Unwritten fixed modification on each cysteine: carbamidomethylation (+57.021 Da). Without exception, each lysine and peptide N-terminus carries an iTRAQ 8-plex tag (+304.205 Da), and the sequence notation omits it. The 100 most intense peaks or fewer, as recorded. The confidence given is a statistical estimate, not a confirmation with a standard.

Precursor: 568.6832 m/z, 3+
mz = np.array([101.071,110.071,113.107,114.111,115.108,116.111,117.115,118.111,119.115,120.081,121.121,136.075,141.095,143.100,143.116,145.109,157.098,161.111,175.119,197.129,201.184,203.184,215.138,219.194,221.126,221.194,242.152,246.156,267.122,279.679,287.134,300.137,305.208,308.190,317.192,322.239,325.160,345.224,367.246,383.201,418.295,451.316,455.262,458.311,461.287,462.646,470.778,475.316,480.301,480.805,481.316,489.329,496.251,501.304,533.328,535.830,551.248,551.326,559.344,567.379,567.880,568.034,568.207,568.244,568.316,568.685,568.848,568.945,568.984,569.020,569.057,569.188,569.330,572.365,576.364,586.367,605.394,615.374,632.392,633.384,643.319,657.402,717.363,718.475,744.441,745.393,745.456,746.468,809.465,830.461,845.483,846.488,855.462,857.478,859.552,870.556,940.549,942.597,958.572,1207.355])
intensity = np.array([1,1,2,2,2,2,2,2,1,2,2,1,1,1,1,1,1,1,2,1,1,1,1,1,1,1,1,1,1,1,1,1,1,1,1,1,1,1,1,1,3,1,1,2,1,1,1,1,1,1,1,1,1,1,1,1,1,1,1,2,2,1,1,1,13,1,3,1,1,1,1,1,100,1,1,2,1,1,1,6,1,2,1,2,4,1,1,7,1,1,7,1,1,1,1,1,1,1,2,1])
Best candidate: LASGLLTSAQLVAR, very strong
Formula: C68[13C]7H134N21[15N]O22
Explained intensity: 29%
Bond coverage: 13 of 13
Source protein: E3 ubiquitin protein ligase (PHATRDRAFT_50465, B7GE72)
Residues: 399-412
Neutral mass: 1703.028 Da
Order not fixed by the main ion series: none
Fragment assignments:
y1	175.119
y2	246.156
y3	345.224
y4	458.311
y5	586.367
y6	657.402
y7	744.441
y8	845.483
y9	958.572
b1	418.295
b2	489.329
b3	576.364
b4	633.384
b5	746.468
b6	859.552
y9-18	940.549
y9-18^2+	470.778
b4-18	615.374
b7-18	942.597
a4	605.394
a5	718.475
p^3+	568.685
int LT-18	197.129
int LT	215.138
int QL	242.152
int SAQ	287.134
immonium Q	101.071
reporter ion	113.107
reporter ion	114.111
reporter ion	115.108
reporter ion	116.111
reporter ion	117.115
reporter ion	118.111
reporter ion	119.115
reporter ion	121.121
y8 M+1	846.488

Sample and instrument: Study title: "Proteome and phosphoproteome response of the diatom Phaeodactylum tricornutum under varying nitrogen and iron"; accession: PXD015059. Sample organism: Phaeodactylum tricornutum. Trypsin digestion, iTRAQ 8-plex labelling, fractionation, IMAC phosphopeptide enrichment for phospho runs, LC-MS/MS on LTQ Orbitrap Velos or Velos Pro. Experimental condition: material: cells. Enzyme: trypsin. Source instrument: LTQ Orbitrap Velos.